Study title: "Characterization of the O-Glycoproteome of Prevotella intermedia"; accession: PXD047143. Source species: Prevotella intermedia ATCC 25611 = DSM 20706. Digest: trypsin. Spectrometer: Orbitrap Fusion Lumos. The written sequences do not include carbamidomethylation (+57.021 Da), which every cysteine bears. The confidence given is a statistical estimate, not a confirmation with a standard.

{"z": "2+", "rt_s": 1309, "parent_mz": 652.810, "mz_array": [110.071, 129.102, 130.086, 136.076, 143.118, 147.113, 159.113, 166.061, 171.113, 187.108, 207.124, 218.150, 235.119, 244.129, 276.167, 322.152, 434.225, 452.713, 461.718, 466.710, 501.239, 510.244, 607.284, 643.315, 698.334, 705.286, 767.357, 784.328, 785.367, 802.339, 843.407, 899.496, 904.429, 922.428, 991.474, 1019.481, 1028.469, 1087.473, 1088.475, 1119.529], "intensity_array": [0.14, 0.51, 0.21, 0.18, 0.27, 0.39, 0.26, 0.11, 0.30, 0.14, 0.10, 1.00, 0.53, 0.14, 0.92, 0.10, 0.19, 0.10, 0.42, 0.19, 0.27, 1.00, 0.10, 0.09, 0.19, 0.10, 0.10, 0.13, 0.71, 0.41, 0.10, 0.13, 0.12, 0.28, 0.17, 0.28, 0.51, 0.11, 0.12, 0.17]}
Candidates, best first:
1. GLDPHSTYTDAK - 0.99
Molecular formula: C56H85N15O21; Theoretical neutral mass: 1303.6044 Da; Share of listed intensity explained: 67%; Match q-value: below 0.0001; Residues whose order the peaks leave open: G1-L2, T7-Y8, T9-D10
Peak annotations: [(110.071, "imm H"), (129.102, "y1-H2O"), (130.086, "y1-NH3"), (136.076, "imm Y"), (143.118, "a2"), (147.113, "y1"), (171.113, "b2"), (207.124, "internal PH-CO"), (218.150, "y2"), (235.119, "internal PH"), (322.152, "internal PHS"), (434.225, "y4"), (452.713, "y8-H2O^2"), (461.718, "y8^2"), (501.239, "y9-H2O^2"), (510.244, "y9^2"), (607.284, "b6"), (698.334, "y6"), (767.357, "y7-H2O"), (785.367, "y7"), (922.428, "y8"), (1019.481, "y9"), (1087.473, "b10"), (1088.475, "b10 isotope")]